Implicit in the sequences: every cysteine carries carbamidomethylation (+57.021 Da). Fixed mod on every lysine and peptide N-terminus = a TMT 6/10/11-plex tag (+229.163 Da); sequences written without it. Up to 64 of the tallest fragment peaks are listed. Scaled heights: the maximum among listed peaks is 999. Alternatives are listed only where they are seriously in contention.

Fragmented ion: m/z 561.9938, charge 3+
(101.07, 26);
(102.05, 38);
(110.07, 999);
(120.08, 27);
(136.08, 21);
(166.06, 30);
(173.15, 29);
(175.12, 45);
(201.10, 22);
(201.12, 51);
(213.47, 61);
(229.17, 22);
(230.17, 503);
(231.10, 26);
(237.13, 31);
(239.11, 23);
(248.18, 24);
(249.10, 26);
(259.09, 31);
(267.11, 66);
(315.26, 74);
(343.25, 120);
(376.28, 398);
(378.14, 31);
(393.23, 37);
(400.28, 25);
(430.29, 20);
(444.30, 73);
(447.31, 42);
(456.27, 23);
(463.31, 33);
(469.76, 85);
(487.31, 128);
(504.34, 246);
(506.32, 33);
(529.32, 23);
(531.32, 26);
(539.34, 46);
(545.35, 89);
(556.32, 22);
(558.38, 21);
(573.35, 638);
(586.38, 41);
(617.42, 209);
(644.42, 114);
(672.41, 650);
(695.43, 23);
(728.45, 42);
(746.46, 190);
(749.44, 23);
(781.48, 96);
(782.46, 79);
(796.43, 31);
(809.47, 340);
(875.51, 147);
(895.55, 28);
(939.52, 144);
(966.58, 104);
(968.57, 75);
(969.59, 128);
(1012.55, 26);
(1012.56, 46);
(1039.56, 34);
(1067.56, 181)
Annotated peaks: 376.28 is y1 +K; 504.34 is y2 +Q; 617.42 is y3 +L; 746.46 is y4 +E; 875.51 is y5 +E; 1012.56 is y6 +H; 556.32 is y7(2+) +V; 343.25 is b1 +L; 444.30 is b2 +T; 573.35 is b3 +E; 672.41 is b4 +V; 809.47 is b5 +H; 469.76 is b6(2+) +E; 1067.56 is b7 +E; 487.31 is y2-17; 728.45 is y4-18; 315.26 is a1; 545.35 is a3; 644.42 is a4; 781.48 is a5; 1039.56 is a7; 231.10 is internal TE; 237.13 is internal VH; 239.11 is internal HE-28; 249.10 is internal HE-18; 259.09 is internal EE; 267.11 is internal HE; 101.07 is Q immonium; 102.05 is E immonium; 110.07 is H immonium; 230.17 is cleaved tag
Peptide call: LTEVHEELQK (99%)
Mods: only the fixed ones
Elemental formula: C69[13C]8H128N16[15N]2O23
Monoisotopic mass: 1682.9609 Da
Explained intensity: 80%
Bonds covered: 9 of 9
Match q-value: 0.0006
From protein: Protein Hook homolog 1 (HOOK1, Q9UJC3)
Position in protein: 557-566
Order not shown by the fragments: none

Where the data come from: The biological source of the sample is Homo sapiens. The sample: material: esophageal biopsy; multiplexed: Barrett's esophagus, paired adjacent normal and non-Barrett's control biopsies. Cleavage enzyme: trypsin. Instrument for these spectra: Q Exactive HF-X. The software merged each recognised isotope cluster into one peak at charge 1.